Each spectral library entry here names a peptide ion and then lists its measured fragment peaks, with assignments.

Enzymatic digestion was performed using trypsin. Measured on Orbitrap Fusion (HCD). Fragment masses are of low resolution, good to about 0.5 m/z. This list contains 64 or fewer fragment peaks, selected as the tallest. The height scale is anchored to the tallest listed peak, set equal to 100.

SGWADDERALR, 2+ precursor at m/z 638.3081
322.79,100 y5++
159.04,85 immonium W
380.18,76 y6++
175.09,71 y1
928.39,50 y8-NH3
857.35,37 y7-NH3
331.11,30 b3
683.35,29
1101.44,28 b10
629.78,26
644.25,25 y5
258.18,23
929.37,22 y8-NH3 iso1
1102.38,20 b10 iso1
288.08,20 y2
566.27,20 y9++
899.46,17
1073.52,17
359.19,16 y3
244.13,16
444.22,15
380.80,15
217.12,14
515.32,14 y4
742.27,13
594.86,13 y10++
549.32,12
187.04,12
917.40,12 b8
812.44,11
858.42,11 y7-NH3 iso1
130.08,10
473.42,10 y8++
402.19,10 b4
970.44,10 b9-H2O
313.35,9
445.12,8
207.11,8
1074.56,8
885.36,8
129.15,8
548.27,8
927.30,8
230.08,7
557.62,7
437.90,7 y7++
498.42,6
743.30,6
1041.48,6
158.10,6 y1-NH3
759.48,6 y6
900.48,6
814.33,5
1119.47,5
1114.53,5 y9-NH3
1048.58,5
760.77,5
1120.38,4
733.26,4 a7
1129.56,4
1042.49,4
1031.54,4
796.52,3
Conf.: very high

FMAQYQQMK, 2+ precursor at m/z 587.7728
203.09,100
896.38,89 y7
251.11,89 a2
129.05,39 y1-H2O
697.30,38 y5
279.08,32 b2
897.37,31
147.12,23 y1
175.16,23
199.20,21
120.18,20
219.14,19
825.34,19 y6
843.31,19
818.33,18
494.10,18
171.16,17
578.61,14 parent-H2O++
689.31,14
406.21,14 y3
200.19,14
244.13,13
590.31,13
602.24,13
956.36,13
808.29,13 y6-NH3
310.20,12
714.36,12
534.21,12 y4
643.33,12
300.22,10
328.29,10
350.13,10 b3
1027.47,9 y8
483.85,9
389.22,9 y3-NH3
372.17,9
698.23,9 y5 iso1
619.40,8
1018.39,8
715.35,8
420.14,7
400.32,7
438.48,7
750.49,7
948.48,7
735.75,7
736.61,6
774.46,6
931.45,6
957.40,6
1028.46,5
946.34,5
979.50,4
1019.50,4
1013.43,3
1012.46,3
1113.64,2
1107.58,1
1103.64,1
1126.35,1
Conf.: very high

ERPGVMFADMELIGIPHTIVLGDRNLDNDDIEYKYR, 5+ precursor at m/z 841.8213
849.53,100 y21+++
1273.84,78 y21++
850.19,73
944.16,70 y24+++
1156.79,59 y19++
235.09,54
632.37,53 b11++
906.42,44 y23+++
1106.31,41 y18++
1274.73,40
1263.53,35 b11
1264.48,33 b11 iso1
817.33,33 b7
1157.69,33
1003.37,32 b9
779.41,31 y12++
1147.76,27 y19-H2O++
1004.40,26 b9 iso1
187.14,26
981.60,26 y25+++
670.32,26 b6
1265.51,25
633.34,24
780.41,23
1050.10,22
1112.62,22
910.41,22
1107.36,21
688.48,21
818.37,21 b7 iso1
437.24,20
758.39,20 y5
629.36,20 y4
1225.53,19 y20++
900.36,18
1376.48,18 b12
961.52,18
1038.45,18
567.89,18 b10++
215.13,18
1000.15,18 y16++
486.51,17
286.15,17 b2
562.83,17
680.35,17
1358.83,17 y23++
342.27,17
175.06,16 y1
487.26,15
136.12,15 immonium Y
1377.57,15 b12 iso1
199.15,15
1021.45,15
539.29,14 b5
436.29,14
478.19,14
536.40,13
773.73,13
771.40,12
538.46,12
409.30,12 b7++
781.43,12
201.12,12
166.09,12
Conf.: very high